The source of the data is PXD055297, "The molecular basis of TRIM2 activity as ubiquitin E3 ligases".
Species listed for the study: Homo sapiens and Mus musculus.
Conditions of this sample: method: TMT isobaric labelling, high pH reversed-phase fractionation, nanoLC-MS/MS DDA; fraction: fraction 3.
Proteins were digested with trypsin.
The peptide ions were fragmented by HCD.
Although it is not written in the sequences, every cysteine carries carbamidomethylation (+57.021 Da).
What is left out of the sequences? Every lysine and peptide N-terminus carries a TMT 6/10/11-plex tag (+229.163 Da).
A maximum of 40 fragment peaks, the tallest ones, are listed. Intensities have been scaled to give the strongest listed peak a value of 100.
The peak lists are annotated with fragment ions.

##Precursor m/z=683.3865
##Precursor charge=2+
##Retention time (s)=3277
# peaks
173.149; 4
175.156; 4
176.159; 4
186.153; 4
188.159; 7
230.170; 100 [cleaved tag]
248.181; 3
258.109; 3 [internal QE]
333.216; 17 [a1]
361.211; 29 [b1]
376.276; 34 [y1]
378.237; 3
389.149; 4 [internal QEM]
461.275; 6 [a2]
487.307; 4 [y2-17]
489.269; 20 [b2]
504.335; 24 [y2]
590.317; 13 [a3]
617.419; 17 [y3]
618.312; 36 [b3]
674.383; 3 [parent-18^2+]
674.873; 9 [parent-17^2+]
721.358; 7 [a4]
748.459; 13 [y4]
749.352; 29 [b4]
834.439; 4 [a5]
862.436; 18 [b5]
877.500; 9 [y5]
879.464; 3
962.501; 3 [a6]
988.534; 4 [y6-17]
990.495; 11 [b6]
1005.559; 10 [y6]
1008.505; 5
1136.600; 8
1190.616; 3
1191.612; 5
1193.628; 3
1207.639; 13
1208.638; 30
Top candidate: MQEMLQK
Probability: 0.99
Modifications: only the fixed ones | Molecular formula: C53[13C]8H106N12[15N]2O16S2 | Calculated mass: 1364.7562 Da | Error: +1.7 ppm | Intensity explained: 81% | Cleavages seen: 6 of 6 | Protein: Septin-5 (Septin5, Q9Z2Q6) | Protein positions: 355-361 | Taxon: Mus musculus | Precursor neutral mass: 1364.758 Da | Residues the ladder does not order: none